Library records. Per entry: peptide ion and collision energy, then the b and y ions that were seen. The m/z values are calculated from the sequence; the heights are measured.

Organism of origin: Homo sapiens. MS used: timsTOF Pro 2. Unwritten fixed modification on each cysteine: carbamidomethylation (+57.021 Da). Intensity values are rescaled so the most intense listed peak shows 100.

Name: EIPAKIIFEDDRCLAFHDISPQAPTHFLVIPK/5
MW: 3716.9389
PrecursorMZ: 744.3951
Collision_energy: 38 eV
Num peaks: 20
243.1339 87 b2
244.1656 46 y2
357.2496 86 y3
526.3186 80 y9^2
569.4021 63 y5
652.4028 92 b6
674.3928 40 y12^2
716.4705 79 y6
717.9088 86 y13^2
774.4509 82 y14^2
794.3954 71 b13^2
831.9643 93 y15^2
853.5294 96 y7
959.9902 100 b16^2
974.0280 67 y17^2
1051.6299 71 y9
1122.6670 61 y10
1186.0912 61 b20^2
1347.7783 55 y12
1434.8103 26 y13

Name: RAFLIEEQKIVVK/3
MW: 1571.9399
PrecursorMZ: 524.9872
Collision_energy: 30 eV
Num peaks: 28
246.1812 9 y2
293.7180 11 y5^2
345.2496 10 y3
365.7159 29 b6^2
375.2139 41 b3
422.2686 12 y7^2
430.2372 25 b7^2
458.3337 22 y4
486.7899 9 y8^2
488.2980 100 b4
543.3319 11 y9^2
558.3140 11 b9^2
586.4286 21 y5
599.8739 1 y10^2
601.3820 54 b5
614.8561 25 b10^2
664.3903 17 b11^2
673.4081 9 y11^2
708.9267 11 y12^2
713.9245 19 b12^2
714.4872 15 y6
730.4246 22 b6
843.5298 11 y7
859.4672 24 b7
972.5724 18 y8
987.5258 25 b8
1085.6565 7 y9
1115.6207 9 b9

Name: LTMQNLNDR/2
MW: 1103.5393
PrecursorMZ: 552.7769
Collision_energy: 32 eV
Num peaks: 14
215.1390 9 b2
290.1459 13 y2
346.1795 13 b3
404.1888 30 y3
474.2381 6 b4
517.2729 26 y4
588.2810 8 b5
631.3158 98 y5
701.3651 6 b6
759.3744 90 y6
815.4080 2 b7
890.4149 100 y7
930.4349 9 b8
991.4626 25 y8

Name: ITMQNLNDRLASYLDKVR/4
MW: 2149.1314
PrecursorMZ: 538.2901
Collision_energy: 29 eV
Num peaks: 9
517.3093 62 y4
630.3933 87 y5
725.3940 52 y12^2
781.9361 100 y13^2
838.9576 32 y14^2
880.4887 50 y7
902.9869 52 y15^2
968.5071 66 y16^2
1064.6099 93 y9

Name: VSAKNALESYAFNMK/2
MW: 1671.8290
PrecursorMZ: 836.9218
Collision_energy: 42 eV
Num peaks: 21
278.1533 100 y2
386.2398 65 b4
392.1962 86 y3
500.2827 57 b5
539.2646 99 y4
571.3198 96 b6
610.3018 11 y5
684.4039 85 b7
773.3651 53 y6
813.4465 49 b8
860.3971 70 y7
900.4785 86 b9
989.4397 42 y8
1063.5419 30 b10
1102.5238 73 y9
1134.5790 80 b11
1173.5609 70 y10
1281.6473 59 b12
1287.6038 54 y11
1395.6903 42 b13
1415.6987 62 y12

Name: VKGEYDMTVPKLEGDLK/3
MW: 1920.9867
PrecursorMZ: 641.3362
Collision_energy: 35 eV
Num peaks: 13
260.1969 51 y2
375.2238 100 y3
561.2878 63 y5
674.3719 60 y6
692.3250 58 b6
754.8869 99 y13^2
823.3655 60 b7
831.9058 60 b15^2
847.9189 65 y15^2
899.5197 62 y8
924.4131 48 b8
1023.4816 24 b9
1230.6763 37 y11

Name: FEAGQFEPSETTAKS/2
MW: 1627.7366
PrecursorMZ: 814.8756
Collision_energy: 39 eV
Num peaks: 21
277.1183 100 b2
305.1819 78 y3
348.1554 63 b3
405.1768 49 b4
406.2296 70 y4
507.2773 79 y5
533.2354 96 b5
636.3199 58 y6
680.3038 63 b6
723.3519 48 y7
809.3464 68 b7
820.4047 63 y8
906.3992 30 b8
949.4473 52 y9
993.4312 35 b9
1096.5157 95 y10
1224.5742 35 y11
1281.5957 33 y12
1324.5692 50 b12
1352.6328 72 y13
1395.6063 27 b13